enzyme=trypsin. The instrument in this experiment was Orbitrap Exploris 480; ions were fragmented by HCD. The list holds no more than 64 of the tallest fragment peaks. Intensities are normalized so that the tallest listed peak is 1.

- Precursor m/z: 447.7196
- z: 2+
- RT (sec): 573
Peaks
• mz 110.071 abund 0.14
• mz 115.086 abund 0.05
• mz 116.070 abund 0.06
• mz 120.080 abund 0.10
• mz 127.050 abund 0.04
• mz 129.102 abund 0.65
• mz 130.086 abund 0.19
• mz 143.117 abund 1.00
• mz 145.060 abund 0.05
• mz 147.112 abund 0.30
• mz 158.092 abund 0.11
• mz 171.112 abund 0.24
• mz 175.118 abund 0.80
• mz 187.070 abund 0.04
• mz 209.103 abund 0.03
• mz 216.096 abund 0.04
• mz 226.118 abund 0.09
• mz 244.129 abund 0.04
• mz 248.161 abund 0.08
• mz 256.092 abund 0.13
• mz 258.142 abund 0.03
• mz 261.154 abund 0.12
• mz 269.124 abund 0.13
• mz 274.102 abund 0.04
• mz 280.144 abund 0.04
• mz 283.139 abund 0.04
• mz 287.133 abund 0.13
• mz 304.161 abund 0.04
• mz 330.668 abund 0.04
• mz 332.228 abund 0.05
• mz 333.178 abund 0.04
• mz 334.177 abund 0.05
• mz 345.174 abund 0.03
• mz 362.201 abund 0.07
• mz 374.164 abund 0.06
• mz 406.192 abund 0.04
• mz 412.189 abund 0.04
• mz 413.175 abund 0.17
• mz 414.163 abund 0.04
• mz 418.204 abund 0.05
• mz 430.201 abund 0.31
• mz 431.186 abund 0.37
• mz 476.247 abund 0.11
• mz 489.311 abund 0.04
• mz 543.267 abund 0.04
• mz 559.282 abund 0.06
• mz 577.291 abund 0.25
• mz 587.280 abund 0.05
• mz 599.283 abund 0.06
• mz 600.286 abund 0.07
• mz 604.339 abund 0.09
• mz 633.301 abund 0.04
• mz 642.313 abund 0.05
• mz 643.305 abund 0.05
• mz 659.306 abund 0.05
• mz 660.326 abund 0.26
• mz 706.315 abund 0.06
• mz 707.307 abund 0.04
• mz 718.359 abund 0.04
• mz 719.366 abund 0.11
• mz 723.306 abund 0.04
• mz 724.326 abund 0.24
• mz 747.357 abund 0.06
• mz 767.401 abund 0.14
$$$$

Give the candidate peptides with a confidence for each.
GLM(ox)TNNTK [99%]

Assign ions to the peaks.
129.102 [y1-H2O], 130.086 [y1-NH3], 143.117 [a2], 147.112 [y1], 171.112 [b2], 248.161 [y2], 280.144 [y5-H2O^2], 345.174 [y3-NH3], 362.201 [y3], 431.186 [int(TNNT)], 476.247 [y4], 559.282 [y5-H2O], 577.291 [y5], 660.326 [y6-CH4SO], 706.315 [y6-H2O], 707.307 [y6-NH3], 724.326 [y6]

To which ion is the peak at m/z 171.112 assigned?
m/z 171.112 = b2; the first 2 residues (GL), charge 1+.

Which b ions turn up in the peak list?
b2.

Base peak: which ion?
The ion at m/z 143.117 is a2, corresponding to the first 2 residues (GL), charge 1+, minus CO.

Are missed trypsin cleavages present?
None were missed.